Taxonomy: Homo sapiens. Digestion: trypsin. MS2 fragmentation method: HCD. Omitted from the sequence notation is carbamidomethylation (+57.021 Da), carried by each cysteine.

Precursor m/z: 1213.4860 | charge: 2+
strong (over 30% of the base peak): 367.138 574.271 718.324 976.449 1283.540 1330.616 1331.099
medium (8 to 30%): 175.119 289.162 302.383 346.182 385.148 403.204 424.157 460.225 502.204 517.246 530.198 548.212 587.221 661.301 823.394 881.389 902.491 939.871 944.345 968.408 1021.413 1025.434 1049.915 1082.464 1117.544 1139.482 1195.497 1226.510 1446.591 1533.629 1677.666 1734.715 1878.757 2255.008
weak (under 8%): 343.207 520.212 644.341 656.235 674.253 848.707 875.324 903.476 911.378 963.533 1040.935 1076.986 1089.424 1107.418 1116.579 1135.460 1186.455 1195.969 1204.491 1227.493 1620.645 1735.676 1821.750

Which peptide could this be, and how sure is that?
(ac)-GGGGGGYGSGGSSYGSGGGSYGSGGGGGGGR
Probability correct: 0.99

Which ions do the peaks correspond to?
175.119 y1, 289.162 y3, 346.182 y4, 367.138 b6-H2O, 385.148 b6, 403.204 y5, 460.225 y6, 517.246 y7, 520.212 a7, 530.198 b7-H2O, 548.212 b7, 574.271 y8, 587.221 b8-H2O, 661.301 y9, 674.253 b9-H2O, 718.324 y10, 875.324 b12-H2O, 881.389 y11, 911.378 y23++, 939.871 y24++, 968.408 y12, 1021.413 y25++, 1025.434 y13, 1040.935 y26-H2O++, 1049.915 y26++, 1082.464 y14, 1135.460 y29++, 1139.482 y15, 1204.491 prec-H2O++, 1226.510 y16, 1283.540 y17, 1446.591 y18, 1533.629 y19, 1620.645 y20, 1677.666 y21, 1734.715 y22, 1821.750 y23, 1878.757 y24

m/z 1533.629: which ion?
Ion y19 is the peak at m/z 1533.629: the last 19 residues (SYGSGGGSYGSGGGGGGGR), charge 1+.

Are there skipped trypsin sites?
Count: 0.

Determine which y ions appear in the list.
y1, y3, y4, y5, y6, y7, y8, y9, y10, y11, y12, y13, y14, y15, y16, y17, y18, y19, y20, y21, y22, y23, y24, y25, y26 and y29.